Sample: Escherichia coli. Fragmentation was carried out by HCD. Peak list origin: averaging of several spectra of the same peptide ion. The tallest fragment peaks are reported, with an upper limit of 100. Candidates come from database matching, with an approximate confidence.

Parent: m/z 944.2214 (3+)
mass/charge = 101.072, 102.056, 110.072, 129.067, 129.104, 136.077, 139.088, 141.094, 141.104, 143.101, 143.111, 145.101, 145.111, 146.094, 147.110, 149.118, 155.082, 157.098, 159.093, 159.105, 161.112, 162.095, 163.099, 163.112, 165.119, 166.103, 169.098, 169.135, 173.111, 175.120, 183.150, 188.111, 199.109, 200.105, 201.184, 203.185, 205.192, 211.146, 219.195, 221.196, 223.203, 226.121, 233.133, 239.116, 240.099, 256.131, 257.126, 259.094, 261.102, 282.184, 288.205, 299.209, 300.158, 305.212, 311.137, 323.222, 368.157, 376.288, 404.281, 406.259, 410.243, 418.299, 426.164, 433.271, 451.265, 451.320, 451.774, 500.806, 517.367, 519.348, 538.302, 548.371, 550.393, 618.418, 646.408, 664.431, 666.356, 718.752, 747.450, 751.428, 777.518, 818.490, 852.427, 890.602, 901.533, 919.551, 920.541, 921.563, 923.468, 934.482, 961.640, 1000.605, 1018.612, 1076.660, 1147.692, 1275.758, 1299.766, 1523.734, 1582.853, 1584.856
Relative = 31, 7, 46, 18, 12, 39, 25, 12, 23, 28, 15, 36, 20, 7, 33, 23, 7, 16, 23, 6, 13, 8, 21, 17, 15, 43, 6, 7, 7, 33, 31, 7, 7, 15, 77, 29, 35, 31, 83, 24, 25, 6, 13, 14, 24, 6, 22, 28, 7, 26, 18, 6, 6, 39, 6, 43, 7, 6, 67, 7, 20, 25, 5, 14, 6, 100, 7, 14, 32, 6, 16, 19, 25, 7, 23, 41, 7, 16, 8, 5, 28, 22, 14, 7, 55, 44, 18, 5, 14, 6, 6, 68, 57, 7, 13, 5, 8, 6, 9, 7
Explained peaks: 451.320: y1+ +K(+304.21) | 550.393: y2+ +V | 664.431: y3+ +N | 777.518: y4+ +L | 890.602: y5+ +L | 961.640: y6+ +A | 1076.660: y7+ +N(+0.98) | 1147.692: y8+ +A | 1275.758: y9+ +Q | 404.281: b1+ +(+304.21)-V | 517.367: b2+ +I | 646.408: b3+ +E | 747.450: b4+ +T | 818.490: b5+ +A | 919.551: b6+ +T | 1018.612: b7+ +V | 1299.766: b10+ +PLA | 901.533: b6-H2O+ | 1000.605: b7-H2O+ | 376.288: a1+ | 618.418: a3+ | 282.184: int PLA | 300.158: int N(+0.98)AL | 410.243: int PLAQ | 538.302: int PLAQQ | 666.356: int PLAQQQ | 101.072: Q immonium | 102.056: E immonium | 305.212: whole tag | 920.541: b6+ M+1
Best candidate: (+304.21)-VIETATVPLAQQQAN(+0.98)ALLNVK(+304.21) 0.99
PTMs: an iTRAQ 8-plex tag on the N-terminus, deamidation on N15 and an iTRAQ 8-plex tag on K21
Chemical formula: C112[13C]14H216N32[15N]2O38
Calculated monoisotopic mass: 2829.6425 Da
Share of listed intensity explained: 38%
Cleavages seen: 17 of 20
Order not fixed by the main ion series: P8-A10